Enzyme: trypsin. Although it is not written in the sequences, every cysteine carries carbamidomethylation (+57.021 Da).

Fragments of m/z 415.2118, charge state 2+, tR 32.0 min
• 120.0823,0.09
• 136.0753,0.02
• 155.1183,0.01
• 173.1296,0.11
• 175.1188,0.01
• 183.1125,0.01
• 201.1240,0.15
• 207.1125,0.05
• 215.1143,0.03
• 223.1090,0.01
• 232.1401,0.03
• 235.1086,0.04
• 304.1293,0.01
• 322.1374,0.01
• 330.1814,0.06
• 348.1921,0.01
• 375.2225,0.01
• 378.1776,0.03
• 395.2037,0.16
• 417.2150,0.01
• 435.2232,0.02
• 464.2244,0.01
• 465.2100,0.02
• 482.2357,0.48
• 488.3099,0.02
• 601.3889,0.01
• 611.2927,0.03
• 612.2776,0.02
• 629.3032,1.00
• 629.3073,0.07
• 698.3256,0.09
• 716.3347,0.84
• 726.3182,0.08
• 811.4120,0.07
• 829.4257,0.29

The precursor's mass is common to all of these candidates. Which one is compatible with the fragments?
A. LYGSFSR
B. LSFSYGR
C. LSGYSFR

Answer: B (LSFSYGR). Matched fragment ions of the b and y series: 2 for A, 9 for B and 4 for C.

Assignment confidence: 0.99
Fragment assignments: immonium F at 120.0823; immonium Y at 136.0753; a2 at 173.1296; y1 at 175.1188; b2-H2O at 183.1125; b2 at 201.1240; internal SF-CO at 207.1125; y2-NH3 at 215.1143; y2 at 232.1401; internal SF at 235.1086; internal SFS-H2O at 304.1293; internal SFS at 322.1374; b3-H2O at 330.1814; b3 at 348.1921; y3-NH3 at 378.1776; y3 at 395.2037; b4-H2O at 417.2150; b4 at 435.2232; y4-H2O at 464.2244; y4-NH3 at 465.2100; y4 at 482.2357; y5-H2O at 611.2927; y5-NH3 at 612.2776; y5 at 629.3032; y6-H2O at 698.3256; y6 at 716.3347; p at 829.4257